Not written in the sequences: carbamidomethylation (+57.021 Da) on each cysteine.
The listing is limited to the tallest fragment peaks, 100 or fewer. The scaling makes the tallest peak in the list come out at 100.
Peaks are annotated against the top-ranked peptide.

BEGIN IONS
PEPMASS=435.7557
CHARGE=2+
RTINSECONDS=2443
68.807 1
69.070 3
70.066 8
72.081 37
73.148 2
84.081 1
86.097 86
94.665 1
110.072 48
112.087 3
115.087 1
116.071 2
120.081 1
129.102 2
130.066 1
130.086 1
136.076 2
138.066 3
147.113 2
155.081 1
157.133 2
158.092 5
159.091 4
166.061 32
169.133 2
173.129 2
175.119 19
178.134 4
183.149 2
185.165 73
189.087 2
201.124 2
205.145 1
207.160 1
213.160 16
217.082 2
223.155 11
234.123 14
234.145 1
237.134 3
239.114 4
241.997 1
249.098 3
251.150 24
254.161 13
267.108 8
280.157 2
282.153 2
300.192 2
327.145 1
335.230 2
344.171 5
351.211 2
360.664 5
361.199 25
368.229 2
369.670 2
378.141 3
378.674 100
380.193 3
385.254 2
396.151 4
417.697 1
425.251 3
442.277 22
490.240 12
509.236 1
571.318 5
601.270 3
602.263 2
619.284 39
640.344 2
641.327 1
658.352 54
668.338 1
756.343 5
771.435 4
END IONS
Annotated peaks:
175.119  y(1) +R
385.254  y(3) +PL
442.277  y(4) +G
571.318  y(5) +E
658.352  y(6) +S
771.435  y(7) +I
213.160  b(2) +VI
300.192  b(3) +S
158.092  y(1)-NH3
368.229  y(3)-NH3
425.251  y(4)-NH3
640.344  y(6)-H2O
641.327  y(6)-NH3
185.165  a(2)
155.081  int GP
173.129  int IS-CO
189.087  int SE-CO
201.124  int IS
217.082  int SE
70.066  immonium P
72.081  immonium V
86.097  immonium L/I
112.087  immonium R-NH3
First choice: VISEGPLR 0.99
Molecular formula: C38H67N11O12 | Calculated mass: 869.4971 Da | Bonds covered: 6 of 7 | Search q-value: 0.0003

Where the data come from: The biological source of the sample is Segatella baroniae B14. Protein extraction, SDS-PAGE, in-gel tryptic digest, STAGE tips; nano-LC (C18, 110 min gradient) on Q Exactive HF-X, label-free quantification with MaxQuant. Sample conditions: strain: B14; material: cells; medium: M2-B. Digestion enzyme: trypsin. Fragmented by HCD.